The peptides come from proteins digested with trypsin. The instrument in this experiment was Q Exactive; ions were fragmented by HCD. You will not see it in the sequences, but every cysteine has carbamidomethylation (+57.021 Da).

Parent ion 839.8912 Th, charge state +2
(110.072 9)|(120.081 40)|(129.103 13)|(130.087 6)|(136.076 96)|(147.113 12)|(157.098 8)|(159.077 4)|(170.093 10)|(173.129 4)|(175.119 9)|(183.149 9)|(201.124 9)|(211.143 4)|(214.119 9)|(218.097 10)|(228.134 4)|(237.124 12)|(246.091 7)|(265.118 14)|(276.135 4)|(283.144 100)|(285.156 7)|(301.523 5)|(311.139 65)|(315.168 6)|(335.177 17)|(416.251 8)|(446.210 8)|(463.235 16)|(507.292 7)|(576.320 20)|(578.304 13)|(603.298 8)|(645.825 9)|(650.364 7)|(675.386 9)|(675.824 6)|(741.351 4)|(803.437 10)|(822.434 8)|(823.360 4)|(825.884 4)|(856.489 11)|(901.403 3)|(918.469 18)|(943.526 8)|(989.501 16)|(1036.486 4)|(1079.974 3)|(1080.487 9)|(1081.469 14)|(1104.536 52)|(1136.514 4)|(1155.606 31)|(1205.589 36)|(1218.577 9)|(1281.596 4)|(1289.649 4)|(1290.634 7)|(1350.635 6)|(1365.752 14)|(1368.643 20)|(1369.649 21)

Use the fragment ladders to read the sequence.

A neutral mass of 1677.768 Da follows from the precursor at m/z 839.8912 with charge 2+.

For the y series, read from the C-terminus and start from water plus a proton (19.018):
y1 147.113: +128.095 = K
y3 335.177: +188.064 = maybe G + M, or S + T; order not shown
y4 463.235: +128.058 = Q
y5 576.320: +113.085 = L/I
y6 675.386: +99.066 = V
y7 803.437: +128.051 = Q
y8 918.469: +115.032 = D
y9 989.501: +71.032 = A
y10 1104.536: +115.035 = perhaps D
y11 1205.589: +101.053 = T
y12 1368.643: +163.054 = Y
Delta mass, final y ion to intact peptide (MH+): 310.13 = maybe F + Y; order not shown

That gives <310.13>YT<115.035>ADQVLQ<188.064>K; these steps do not settle the rest. Mass does not tell L from I, so L stands for either.

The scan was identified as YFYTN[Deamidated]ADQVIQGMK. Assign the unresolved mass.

YF accounts for the 310.13 gap (calc. 310.132).
N[Deamidated] accounts for the 115.035 gap (calc. 115.027).
GM accounts for the 188.064 gap (calc. 188.062).
The whole peptide comes to 1677.771 Da, against 1677.768 measured.

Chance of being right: 0.99
Annotated peaks: 283.144: a2, 136.076: imm Y, 311.139: b2, 1104.536: y10, 120.081: imm F, 1205.589: y11, 1369.649: y12 iso1, 1368.643: y12, 576.320: y5, 918.469: y8, 335.177: y3, 463.235: y4, 989.501: y9, 265.118: int. YT, 129.103: y1-18, 237.124: int. YT-28, 147.113: y1, 803.437: y7, 675.386: y6, 446.210: a3, 603.298: y11^2, 675.824: y12-18^2, 1350.635: y12-18, 130.087: y1-17, 228.134: int. QV